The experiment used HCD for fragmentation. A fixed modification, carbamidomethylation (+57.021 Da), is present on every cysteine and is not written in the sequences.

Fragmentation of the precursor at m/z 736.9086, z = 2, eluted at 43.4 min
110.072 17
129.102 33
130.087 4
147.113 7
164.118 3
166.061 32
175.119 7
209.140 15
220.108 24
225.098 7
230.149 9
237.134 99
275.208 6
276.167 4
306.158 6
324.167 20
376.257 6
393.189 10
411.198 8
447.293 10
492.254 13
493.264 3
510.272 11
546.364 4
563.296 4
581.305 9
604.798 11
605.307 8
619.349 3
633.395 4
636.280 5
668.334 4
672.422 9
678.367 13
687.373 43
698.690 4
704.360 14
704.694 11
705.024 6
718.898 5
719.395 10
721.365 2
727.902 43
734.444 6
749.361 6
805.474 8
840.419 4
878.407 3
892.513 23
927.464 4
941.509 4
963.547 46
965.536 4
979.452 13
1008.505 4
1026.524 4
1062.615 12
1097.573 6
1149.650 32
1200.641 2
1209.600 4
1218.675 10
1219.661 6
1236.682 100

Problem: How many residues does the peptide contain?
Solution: It has 15 residues.

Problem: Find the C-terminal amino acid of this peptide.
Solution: K, that is, lysine.

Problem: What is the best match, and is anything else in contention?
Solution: VHSSVASATSVATKK
Conf.: near certain, 99%

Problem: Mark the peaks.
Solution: y1 147.113; y2 275.208; y3 376.257; y4 447.293; y5 546.364; y6 633.395; y7 734.444; y8 805.474; y9 892.513; y10 963.547; y11 1062.615; y12 1149.650; y13 1236.682; y14++ 687.373; b2 237.134; b3 324.167; b4 411.198; b5 510.272; b6 581.305; b7 668.334; b9 840.419; b10 927.464; b11 1026.524; b12 1097.573; y1-H2O 129.102; y1-NH3 130.087; y13-H2O 1218.675; y13-NH3 1219.661; y14-H2O++ 678.367; b3-H2O 306.158; b4-H2O 393.189; b5-H2O 492.254; b6-H2O 563.296; b8-H2O 721.365; b11-H2O 1008.505; a2 209.140; precursor-H2O++ 727.902; internal-HS 225.098; internal-TK 230.149; immonium H 110.072

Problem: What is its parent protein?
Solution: Ornithine aminotransferase, mitochondrial (OAT, P04181), residues 18 to 32.

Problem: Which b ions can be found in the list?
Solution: b2, b3, b4, b5, b6, b7, b9, b10, b11 and b12.